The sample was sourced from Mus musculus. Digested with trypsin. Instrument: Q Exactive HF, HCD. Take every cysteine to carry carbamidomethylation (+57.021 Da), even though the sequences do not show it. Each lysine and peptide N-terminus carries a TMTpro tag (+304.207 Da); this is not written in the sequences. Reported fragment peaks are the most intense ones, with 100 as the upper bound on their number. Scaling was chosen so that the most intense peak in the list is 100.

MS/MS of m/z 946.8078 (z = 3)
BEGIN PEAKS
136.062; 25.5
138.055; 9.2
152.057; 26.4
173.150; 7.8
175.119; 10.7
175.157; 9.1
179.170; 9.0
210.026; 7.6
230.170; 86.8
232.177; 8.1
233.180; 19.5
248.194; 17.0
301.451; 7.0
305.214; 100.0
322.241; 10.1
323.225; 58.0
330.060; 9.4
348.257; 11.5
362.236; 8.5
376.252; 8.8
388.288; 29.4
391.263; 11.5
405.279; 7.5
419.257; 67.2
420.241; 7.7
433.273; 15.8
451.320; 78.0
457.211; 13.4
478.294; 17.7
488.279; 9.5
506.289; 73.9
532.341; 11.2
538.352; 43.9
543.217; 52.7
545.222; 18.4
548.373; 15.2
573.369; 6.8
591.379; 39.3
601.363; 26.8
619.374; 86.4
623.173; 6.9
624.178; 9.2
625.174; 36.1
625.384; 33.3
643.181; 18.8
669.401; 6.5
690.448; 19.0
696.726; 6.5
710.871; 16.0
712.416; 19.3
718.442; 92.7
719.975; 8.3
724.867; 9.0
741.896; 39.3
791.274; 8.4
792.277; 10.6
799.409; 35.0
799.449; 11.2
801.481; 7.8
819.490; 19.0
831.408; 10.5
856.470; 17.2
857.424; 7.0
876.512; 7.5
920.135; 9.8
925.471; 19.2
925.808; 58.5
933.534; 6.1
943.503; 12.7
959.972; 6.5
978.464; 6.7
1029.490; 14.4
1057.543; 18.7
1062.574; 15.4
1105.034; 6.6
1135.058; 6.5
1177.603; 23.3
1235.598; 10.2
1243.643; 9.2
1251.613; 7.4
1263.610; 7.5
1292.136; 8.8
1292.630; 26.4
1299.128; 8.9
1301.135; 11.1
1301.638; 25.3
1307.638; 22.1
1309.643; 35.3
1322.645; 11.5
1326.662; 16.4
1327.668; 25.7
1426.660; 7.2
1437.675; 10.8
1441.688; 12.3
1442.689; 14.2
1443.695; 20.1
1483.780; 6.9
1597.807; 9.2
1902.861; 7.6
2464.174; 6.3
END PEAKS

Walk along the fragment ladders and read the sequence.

The precursor, m/z 946.8078 with charge state 3+, has neutral mass 2837.402 Da.

The y-ion series, read from the C-terminus, with a start of 19.018 (water plus a proton):
y1 451.320: +432.302 = K(+304.21)
y2 538.352: +87.032 = S
y3 625.384: +87.032 = S
y4 712.416: +87.032 = S
y5 799.449: +87.033 = S
y6 856.470: +57.021 = G
y7 943.503: +87.033 = S
y8 1057.543: +114.040 = N
y10 1243.643: +186.100 = perhaps S + V (order unknown)
MH+ - last y ion: 1594.77 = a gap, left open

The b series goes from the N-terminus, and its starting value is a proton (1.007):
b1 419.257: +418.250 = N with the terminal +304.21
b2 506.289: +87.032 = S
b3 619.374: +113.085 = L/I
b4 718.442: +99.068 = V
b5 819.490: +101.048 = T
b6 876.512: +57.022 = G
b7 933.534: +57.022 = G
b8 1062.574: +129.040 = E
b9 1177.603: +115.029 = D
b10 1292.630: +115.027 = D

Across the two ladders, b 1292.630 to the complement of y 1243.643: 303.14 = perhaps M(+15.99) + R (order unknown)

These singly charged ions give only part of the sequence: NSLVTGGEDD{303.14}{186.100}NSGSSSSK. L = Leu or Ile.

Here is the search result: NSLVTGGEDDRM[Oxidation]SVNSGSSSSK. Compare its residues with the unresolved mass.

RM[Oxidation] accounts for the 303.14 gap (calc. 303.137).
SV accounts for the 186.100 gap (calc. 186.100).
Calculated mass 2837.396 Da; observed 2837.402 Da.

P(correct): 99%
Matched peaks: 305.21 is whole tag | 391.26 is a1 | 419.26 is b1 | 451.32 is y1 | 478.29 is a2 | 488.28 is b2-18 | 506.29 is b2 | 538.35 is y2 | 591.38 is a3 | 601.36 is b3-18 | 619.37 is b3 | 625.38 is y3 | 690.45 is a4 | 712.42 is y4 | 718.44 is b4 | 724.87 is b11(2+) | 799.41 is y13-64(2+) | 799.45 is y5 | 801.48 is b5-18 | 819.49 is b5 | 831.41 is y13(2+) | 856.47 is y6 | 876.51 is b6 | 925.47 is p-64(3+) | 925.81 is p-64(3+)+i | 933.53 is b7 | 943.50 is y7 | 1057.54 is y8 | 1062.57 is b8 | 1177.60 is b9 | 1243.64 is y10 | 1292.63 is b10 | 1597.81 is y13-64